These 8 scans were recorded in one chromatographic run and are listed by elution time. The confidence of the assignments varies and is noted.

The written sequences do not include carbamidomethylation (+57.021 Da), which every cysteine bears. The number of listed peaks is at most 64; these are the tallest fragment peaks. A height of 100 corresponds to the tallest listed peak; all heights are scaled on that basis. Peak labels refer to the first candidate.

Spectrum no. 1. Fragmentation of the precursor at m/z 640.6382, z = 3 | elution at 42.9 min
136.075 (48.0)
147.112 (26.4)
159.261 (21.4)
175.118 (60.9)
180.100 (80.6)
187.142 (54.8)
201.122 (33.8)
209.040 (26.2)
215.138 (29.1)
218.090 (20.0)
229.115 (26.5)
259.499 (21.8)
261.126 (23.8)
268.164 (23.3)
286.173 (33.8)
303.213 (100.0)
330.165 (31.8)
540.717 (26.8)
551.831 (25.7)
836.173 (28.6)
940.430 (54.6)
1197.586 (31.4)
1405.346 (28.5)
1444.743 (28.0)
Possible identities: no confident match
Observed mass: 1918.893 Da

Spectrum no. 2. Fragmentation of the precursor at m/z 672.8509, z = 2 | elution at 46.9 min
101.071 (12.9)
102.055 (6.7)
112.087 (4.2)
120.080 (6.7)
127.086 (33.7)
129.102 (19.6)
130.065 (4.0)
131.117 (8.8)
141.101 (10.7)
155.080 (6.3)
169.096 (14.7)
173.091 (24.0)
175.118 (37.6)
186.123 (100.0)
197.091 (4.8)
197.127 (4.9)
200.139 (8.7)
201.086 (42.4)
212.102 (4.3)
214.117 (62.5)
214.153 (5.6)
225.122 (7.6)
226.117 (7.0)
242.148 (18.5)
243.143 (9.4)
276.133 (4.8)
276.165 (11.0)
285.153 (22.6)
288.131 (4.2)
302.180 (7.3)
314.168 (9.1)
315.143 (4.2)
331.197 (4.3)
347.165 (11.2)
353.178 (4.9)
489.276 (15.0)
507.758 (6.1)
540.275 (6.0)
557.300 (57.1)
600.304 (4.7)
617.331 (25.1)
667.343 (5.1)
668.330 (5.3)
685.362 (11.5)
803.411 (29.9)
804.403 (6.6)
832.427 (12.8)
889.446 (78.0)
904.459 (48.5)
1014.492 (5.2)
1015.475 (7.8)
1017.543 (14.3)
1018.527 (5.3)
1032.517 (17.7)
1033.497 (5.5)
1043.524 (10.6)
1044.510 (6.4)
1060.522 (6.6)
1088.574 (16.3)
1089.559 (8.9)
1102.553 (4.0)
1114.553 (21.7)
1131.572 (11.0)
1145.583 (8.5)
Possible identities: unknown
Observed mass: 1343.687 Da

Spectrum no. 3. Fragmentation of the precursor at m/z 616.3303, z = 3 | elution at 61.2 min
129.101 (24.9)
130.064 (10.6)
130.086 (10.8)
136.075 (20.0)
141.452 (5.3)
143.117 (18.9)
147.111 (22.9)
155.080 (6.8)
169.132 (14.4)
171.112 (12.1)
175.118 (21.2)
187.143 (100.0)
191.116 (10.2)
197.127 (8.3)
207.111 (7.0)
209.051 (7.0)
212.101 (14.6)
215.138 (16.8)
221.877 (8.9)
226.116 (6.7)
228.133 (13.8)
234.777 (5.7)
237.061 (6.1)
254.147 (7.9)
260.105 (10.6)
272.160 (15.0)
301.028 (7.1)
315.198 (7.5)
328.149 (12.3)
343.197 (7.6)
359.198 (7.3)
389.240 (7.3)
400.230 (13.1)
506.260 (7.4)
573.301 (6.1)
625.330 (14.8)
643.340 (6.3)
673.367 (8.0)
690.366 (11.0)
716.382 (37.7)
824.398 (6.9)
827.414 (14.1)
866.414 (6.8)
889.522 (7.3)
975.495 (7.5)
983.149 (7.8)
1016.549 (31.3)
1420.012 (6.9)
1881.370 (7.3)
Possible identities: unknown
Observed mass: 1845.969 Da

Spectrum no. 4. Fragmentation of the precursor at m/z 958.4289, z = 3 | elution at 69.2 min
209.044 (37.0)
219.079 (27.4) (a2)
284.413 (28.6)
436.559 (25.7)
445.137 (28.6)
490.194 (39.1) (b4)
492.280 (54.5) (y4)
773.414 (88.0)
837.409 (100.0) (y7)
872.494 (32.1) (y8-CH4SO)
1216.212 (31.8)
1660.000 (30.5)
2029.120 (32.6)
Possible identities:
#1 DMKDTSPDGDKIGDDEFAVPTM[Oxidation]PTFK (0.60)
#2 anything else (0.40)
Observed mass: 2872.265 Da

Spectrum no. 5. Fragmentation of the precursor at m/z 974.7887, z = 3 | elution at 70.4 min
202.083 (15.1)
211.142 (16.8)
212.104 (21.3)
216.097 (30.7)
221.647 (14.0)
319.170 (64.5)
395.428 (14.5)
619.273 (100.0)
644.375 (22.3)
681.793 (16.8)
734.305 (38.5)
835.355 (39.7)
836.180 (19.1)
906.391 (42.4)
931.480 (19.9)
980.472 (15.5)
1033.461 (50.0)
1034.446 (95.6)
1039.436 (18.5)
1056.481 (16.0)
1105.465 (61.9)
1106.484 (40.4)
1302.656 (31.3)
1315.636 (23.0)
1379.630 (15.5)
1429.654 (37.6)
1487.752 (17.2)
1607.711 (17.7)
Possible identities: unidentified
Observed mass: 2921.344 Da

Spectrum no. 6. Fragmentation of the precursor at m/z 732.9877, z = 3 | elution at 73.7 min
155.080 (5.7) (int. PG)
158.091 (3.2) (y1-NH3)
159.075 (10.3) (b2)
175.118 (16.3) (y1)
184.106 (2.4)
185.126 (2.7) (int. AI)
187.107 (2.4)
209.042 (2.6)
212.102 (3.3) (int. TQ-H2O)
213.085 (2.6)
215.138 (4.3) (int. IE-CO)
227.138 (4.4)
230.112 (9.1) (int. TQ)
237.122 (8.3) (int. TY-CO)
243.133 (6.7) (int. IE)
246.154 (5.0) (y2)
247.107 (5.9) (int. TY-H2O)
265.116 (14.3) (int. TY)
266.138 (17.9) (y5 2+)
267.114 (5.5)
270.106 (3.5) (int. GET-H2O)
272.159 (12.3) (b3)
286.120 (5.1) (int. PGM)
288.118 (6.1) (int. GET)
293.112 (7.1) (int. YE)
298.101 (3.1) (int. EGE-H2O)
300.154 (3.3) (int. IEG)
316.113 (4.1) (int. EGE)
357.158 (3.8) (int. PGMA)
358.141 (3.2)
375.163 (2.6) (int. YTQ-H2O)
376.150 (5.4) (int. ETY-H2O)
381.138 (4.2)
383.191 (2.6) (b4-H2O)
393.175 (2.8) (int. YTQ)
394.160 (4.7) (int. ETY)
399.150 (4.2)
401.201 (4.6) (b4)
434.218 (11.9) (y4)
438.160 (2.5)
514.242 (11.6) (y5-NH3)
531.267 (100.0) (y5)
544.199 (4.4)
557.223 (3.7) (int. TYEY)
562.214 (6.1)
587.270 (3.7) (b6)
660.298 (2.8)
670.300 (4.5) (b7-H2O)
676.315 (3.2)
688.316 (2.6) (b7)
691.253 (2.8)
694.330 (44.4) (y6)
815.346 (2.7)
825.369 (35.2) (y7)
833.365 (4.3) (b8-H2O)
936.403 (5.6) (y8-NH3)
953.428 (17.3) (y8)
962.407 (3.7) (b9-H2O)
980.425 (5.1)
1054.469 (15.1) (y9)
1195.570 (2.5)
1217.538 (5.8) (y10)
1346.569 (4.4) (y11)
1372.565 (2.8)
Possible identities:
#1 SAIEGETYEYTQMYPGMAR (0.99)
PTMs: none
Chemical formula: C95H141N23O33S2
Share of listed intensity explained: 87%
Source protein: Rubrerythrin (rbr, A0A0K2GF07)
Position in protein: 86-104
Taxon: Nitrospira moscoviensis
Observed mass: 2195.941 Da

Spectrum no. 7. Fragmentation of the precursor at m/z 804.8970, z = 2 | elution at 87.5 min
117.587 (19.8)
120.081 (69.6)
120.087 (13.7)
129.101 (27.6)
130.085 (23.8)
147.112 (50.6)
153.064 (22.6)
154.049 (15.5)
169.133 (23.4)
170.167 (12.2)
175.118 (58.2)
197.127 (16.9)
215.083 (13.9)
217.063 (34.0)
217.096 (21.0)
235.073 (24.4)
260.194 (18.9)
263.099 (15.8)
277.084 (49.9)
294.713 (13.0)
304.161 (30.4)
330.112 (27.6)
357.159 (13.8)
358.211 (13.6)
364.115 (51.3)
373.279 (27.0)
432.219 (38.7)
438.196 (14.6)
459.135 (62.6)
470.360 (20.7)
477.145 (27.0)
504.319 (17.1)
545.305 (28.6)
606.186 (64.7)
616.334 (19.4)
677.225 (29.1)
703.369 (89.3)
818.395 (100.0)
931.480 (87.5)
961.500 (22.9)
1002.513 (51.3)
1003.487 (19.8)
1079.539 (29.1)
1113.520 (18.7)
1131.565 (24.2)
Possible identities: no confident match
Observed mass: 1607.779 Da

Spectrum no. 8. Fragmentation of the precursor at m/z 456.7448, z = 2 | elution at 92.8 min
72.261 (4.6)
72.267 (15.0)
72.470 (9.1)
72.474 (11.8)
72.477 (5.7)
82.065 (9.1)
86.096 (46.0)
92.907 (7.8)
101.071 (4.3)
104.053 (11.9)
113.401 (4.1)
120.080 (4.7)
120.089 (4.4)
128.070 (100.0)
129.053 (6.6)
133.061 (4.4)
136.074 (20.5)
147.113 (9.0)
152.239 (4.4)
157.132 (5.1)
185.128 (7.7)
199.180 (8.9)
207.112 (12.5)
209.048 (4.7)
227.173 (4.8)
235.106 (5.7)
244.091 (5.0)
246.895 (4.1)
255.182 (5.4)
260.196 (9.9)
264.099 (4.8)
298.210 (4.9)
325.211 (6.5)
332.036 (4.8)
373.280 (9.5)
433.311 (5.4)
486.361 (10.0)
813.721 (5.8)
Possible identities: unknown
Observed mass: 911.475 Da

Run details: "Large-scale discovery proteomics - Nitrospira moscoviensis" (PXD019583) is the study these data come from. Sample origin: Nitrospira moscoviensis. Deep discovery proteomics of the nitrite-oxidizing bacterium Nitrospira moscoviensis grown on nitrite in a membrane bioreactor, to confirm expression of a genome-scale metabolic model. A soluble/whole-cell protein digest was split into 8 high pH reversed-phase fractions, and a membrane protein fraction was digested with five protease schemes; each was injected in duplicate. Conditions of this sample: run type: fraction series; strain: M-1; genome: NZ_CP011801.1; material: cells; medium: NOB mineral salts medium with nitrite; setting: membrane bioreactor, steady state; extract: soluble protein fraction, high pH reversed-phase fractionated; fraction: high pH fraction 4. Digestion was done with trypsin. The instrument used was Q Exactive.